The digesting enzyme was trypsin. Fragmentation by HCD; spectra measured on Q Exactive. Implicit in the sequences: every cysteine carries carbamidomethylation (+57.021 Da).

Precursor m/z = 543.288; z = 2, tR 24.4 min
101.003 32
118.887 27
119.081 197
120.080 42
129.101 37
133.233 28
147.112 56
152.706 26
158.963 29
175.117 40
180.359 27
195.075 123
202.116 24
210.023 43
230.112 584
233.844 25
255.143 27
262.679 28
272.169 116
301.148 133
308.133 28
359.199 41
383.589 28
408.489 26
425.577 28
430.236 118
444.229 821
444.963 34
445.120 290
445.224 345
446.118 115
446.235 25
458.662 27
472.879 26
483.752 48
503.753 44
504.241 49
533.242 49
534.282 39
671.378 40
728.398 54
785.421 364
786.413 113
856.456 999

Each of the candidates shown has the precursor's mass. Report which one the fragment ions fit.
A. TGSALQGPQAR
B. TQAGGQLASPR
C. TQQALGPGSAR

Selected: B, TQAGGQLASPR. Matched b and y ions stand at 2 for A, 10 for B and 4 for C.

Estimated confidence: 0.99
Ions assigned: 856.456 is y9 | 230.112 is b2 | 785.421 is y8 | 301.148 is b3 | 430.236 is y4 | 272.169 is y2 | 728.398 is y7 | 483.752 is y10-H2O²⁺ | 359.199 is y3 | 671.378 is y6 | 175.117 is y1 | 534.282 is p-H2O²⁺ | 255.143 is y2-NH3 | 202.116 is a2